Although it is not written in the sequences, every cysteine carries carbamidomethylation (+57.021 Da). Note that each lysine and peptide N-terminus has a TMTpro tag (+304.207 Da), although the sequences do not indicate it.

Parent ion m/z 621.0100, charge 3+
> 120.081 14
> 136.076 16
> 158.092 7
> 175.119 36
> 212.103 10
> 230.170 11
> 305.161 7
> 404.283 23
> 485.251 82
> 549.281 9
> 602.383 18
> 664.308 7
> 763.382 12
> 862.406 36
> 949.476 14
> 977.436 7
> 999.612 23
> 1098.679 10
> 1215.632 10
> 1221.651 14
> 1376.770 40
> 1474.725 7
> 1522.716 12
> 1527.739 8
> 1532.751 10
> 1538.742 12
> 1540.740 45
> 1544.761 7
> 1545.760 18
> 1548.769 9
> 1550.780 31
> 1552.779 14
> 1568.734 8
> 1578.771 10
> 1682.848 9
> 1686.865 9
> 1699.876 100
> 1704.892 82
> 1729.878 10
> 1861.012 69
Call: FKDVYDYFR
Conf.: 99%
Modified residues: only the fixed ones
Elemental formula: C77[13C]14H131N15[15N]4O22
Intensity explained: 40%
Backbone bonds with an ion: 5 of 8
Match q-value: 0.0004
Protein: Protein farnesyltransferase/geranylgeranyltransferase type-1 subunit alpha (FNTA, A0A9F2R343)
Taxon: Python bivittatus
Neutral mass: 1860.008 Da
Peak assignments:
485.251 y3
1861.012 precursor
1376.770 b6
862.406 y6
175.119 y1
999.612 b3
136.076 immonium Y
120.081 immonium F
1098.679 b4
305.161 y2-NH3
158.092 y1-NH3
977.436 y7

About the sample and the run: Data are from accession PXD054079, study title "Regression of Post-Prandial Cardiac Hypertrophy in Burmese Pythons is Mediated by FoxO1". The sample comes from Python bivittatus. Sample details: material: heart ventricle tissue; mixed: pooled feeding timepoints (TMT multiplex). The proteins had been digested by trypsin. For these measurements the instrument was Q Exactive HF-X. Processing: isotope clusters collapsed and converted to charge 1; other peaks left as measured.